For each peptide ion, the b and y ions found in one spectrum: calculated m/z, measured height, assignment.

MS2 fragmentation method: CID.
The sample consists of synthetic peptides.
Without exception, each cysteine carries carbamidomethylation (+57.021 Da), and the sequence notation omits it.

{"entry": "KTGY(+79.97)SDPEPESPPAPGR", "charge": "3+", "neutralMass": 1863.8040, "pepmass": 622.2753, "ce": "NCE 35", "peakList": [[249.145, 20, "y5++"], [297.672, 230, "y6++"], [329.193, 70, "y3+"], [341.188, 80, "y7++"], [400.230, 20, "y4+"], [415.160, 10, "b7++"], [454.235, 999, "y9++"], [479.681, 60, "b8++"], [497.283, 140, "y5+"], [528.208, 20, "b9++"], [567.283, 50, "y11++"], [592.729, 100, "b10++"], [594.336, 260, "y6+"], [636.245, 170, "b11++"], [668.312, 10, "y13++"], [681.368, 110, "y7+"], [684.771, 40, "b12++"], [732.260, 70, "b6+"], [733.298, 20, "b13++"], [768.816, 100, "b14++"], [810.410, 20, "y8+"], [845.853, 10, "b16++"], [907.463, 80, "y9+"], [958.355, 619, "b8+"], [1184.451, 50, "b10+"], [1271.483, 70, "b11+"]]}

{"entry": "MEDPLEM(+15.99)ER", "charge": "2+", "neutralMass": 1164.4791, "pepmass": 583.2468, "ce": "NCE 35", "peakList": [[175.119, 20, "y1+"], [261.090, 270, "b2+"], [304.162, 70, "y2+"], [347.165, 10, "y5++"], [376.117, 470, "b3+"], [395.692, 150, "y6++"], [451.197, 130, "y3+"], [453.205, 420, "y7++"], [473.170, 20, "b4+"], [517.727, 60, "y8++"], [693.324, 60, "y5+"], [715.297, 90, "b6+"], [790.376, 999, "y6+"], [862.332, 50, "b7+"], [905.403, 829, "y7+"], [991.375, 50, "b8+"], [1034.446, 90, "y8+"]]}

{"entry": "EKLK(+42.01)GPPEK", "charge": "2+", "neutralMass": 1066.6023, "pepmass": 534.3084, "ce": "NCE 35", "peakList": [[258.145, 70, "b2+"], [276.155, 20, "y2+"], [371.229, 170, "b3+"], [373.208, 90, "y3+"], [405.740, 50, "y7++"], [461.256, 20, "b8++"], [470.261, 679, "y4+"], [527.282, 999, "y5+"], [541.334, 110, "b4+"], [598.356, 90, "b5+"], [695.409, 10, "b6+"], [697.388, 549, "y6+"], [792.461, 20, "b7+"], [810.472, 719, "y7+"], [921.504, 150, "b8+"]]}

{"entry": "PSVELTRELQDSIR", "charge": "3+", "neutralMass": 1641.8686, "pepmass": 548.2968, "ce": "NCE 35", "peakList": [[175.119, 20, "y1+"], [185.092, 70, "b2+"], [284.160, 20, "b3+"], [375.235, 120, "y3+"], [392.222, 20, "b7++"], [413.203, 50, "b4+"], [456.743, 40, "b8++"], [490.262, 60, "y4+"], [508.778, 60, "y8++"], [513.285, 60, "b9++"], [526.287, 40, "b5+"], [559.302, 120, "y9++"], [577.314, 40, "b10++"], [615.844, 270, "y10++"], [618.321, 80, "y5+"], [634.828, 80, "b11++"], [680.365, 689, "y11++"], [729.899, 999, "y12++"], [731.405, 30, "y6+"], [773.415, 969, "y13++"], [860.447, 20, "y7+"], [912.479, 20, "b8+"]]}

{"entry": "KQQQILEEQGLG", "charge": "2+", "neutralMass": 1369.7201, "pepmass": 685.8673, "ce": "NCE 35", "peakList": [[246.145, 20, "y3+"], [257.161, 10, "b2+"], [370.227, 20, "b6++"], [374.203, 50, "y4+"], [385.219, 30, "b3+"], [499.269, 40, "b8++"], [503.246, 70, "y5+"], [513.278, 50, "b4+"], [563.299, 50, "b9++"], [591.809, 240, "b10++"], [626.362, 310, "b5+"], [632.289, 300, "y6+"], [648.351, 999, "b11++"], [739.446, 280, "b6+"], [745.373, 150, "y7+"], [858.457, 60, "y8+"], [868.489, 210, "b7+"], [986.515, 30, "y9+"], [997.531, 100, "b8+"], [1114.574, 20, "y10+"], [1125.590, 100, "b9+"], [1182.611, 50, "b10+"], [1242.632, 20, "y11+"]]}

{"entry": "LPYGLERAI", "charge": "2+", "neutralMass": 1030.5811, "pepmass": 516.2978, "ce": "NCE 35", "peakList": [[211.144, 50, "b2+"], [359.240, 40, "y3+"], [374.207, 30, "b3+"], [411.229, 140, "y7++"], [415.232, 30, "b7++"], [431.229, 30, "b4+"], [450.751, 80, "b8++"], [459.756, 999, "y8++"], [488.283, 90, "y4+"], [544.313, 20, "b5+"], [601.367, 60, "y5+"], [658.388, 270, "y6+"], [673.356, 10, "b6+"], [821.452, 250, "y7+"], [900.494, 10, "b8+"], [918.504, 40, "y8+"]]}

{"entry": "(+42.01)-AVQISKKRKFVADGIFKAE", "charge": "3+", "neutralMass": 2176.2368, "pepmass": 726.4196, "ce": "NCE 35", "peakList": [[213.123, 10, "b2+"], [219.098, 10, "y2+"], [341.182, 50, "b3+"], [347.193, 40, "y3+"], [454.266, 30, "b4+"], [477.298, 10, "b8++"], [494.261, 30, "y4+"], [541.298, 70, "b5+"], [548.787, 20, "y10++"], [607.345, 20, "y5+"], [612.835, 100, "y11++"], [614.880, 50, "b10++"], [664.366, 240, "y6+"], [669.393, 30, "b6+"], [690.885, 40, "y12++"], [699.933, 70, "b12++"], [754.933, 40, "y13++"], [757.446, 440, "b13++"], [779.393, 40, "y7+"], [785.957, 40, "b14++"], [797.488, 20, "b7+"], [818.980, 50, "y14++"], [842.499, 529, "b15++"], [850.430, 50, "y8+"], [862.496, 130, "y15++"], [916.033, 999, "b16++"], [919.038, 110, "y16++"], [949.499, 30, "y9+"], [953.589, 10, "b8+"], [980.081, 310, "b17++"], [983.068, 30, "y17++"], [1015.599, 20, "b18++"], [1096.567, 30, "y10+"]]}

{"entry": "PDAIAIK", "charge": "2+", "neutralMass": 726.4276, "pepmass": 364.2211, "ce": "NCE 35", "peakList": [[147.113, 310, "y1+"], [213.087, 340, "b2+"], [258.181, 20, "y5++"], [260.197, 130, "y2+"], [284.124, 190, "b3+"], [315.695, 10, "y6++"], [331.234, 230, "y3+"], [397.208, 150, "b4+"], [444.318, 140, "y4+"], [468.245, 390, "b5+"], [515.355, 999, "y5+"], [581.329, 210, "b6+"], [630.382, 899, "y6+"]]}

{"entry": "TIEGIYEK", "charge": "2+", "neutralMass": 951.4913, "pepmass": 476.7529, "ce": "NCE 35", "peakList": [[215.139, 240, "b2+"], [344.182, 50, "b3+"], [439.219, 40, "y3+"], [514.287, 10, "b5+"], [609.324, 140, "y5+"], [738.367, 999, "y6+"], [806.393, 10, "b7+"]]}